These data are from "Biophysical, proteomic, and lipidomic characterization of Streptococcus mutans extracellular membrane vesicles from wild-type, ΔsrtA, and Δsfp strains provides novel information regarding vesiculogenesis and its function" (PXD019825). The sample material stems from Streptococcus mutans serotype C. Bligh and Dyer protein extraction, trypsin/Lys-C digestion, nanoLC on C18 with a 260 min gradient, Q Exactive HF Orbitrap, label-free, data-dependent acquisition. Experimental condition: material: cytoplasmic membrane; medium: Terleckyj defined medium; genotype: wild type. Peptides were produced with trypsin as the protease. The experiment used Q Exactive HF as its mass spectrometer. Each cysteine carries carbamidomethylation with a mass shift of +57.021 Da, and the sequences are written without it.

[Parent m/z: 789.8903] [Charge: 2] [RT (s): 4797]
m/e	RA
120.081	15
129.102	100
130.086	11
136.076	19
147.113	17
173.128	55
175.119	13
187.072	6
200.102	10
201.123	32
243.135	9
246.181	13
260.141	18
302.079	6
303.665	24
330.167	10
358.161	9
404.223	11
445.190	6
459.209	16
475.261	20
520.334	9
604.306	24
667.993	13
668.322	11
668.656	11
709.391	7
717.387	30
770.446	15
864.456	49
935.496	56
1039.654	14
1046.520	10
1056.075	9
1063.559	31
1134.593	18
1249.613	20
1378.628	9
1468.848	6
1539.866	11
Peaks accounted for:
mz,ion
120.081,imm F
173.128,a2+
175.119,y1+
187.072,DA internal
200.102,AQ internal
201.123,b2+
243.135,LE internal
330.167,b3+
358.161,LED internal
404.223,y4+
445.190,b4+
475.261,y5+
604.306,y6+
717.387,y7+
864.456,y8+
935.496,y9+
1046.520,y10-NH3+
1063.559,y10+
1134.593,y11+
1249.613,y12+
Putative IDs:
#1 SLEDAQAFIEAGATR [very high]
Theoretical neutral mass: 1577.7686 Da | Precursor mass error: -1.6 ppm | Explained intensity: 56% | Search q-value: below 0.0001 | From protein: Deoxyribose-phosphate aldolase (deoC, Q8DU34) | Species: Streptococcus mutans | Neutral mass: 1577.766 Da | Residues whose order the peaks leave open: S1-L2, G12-T14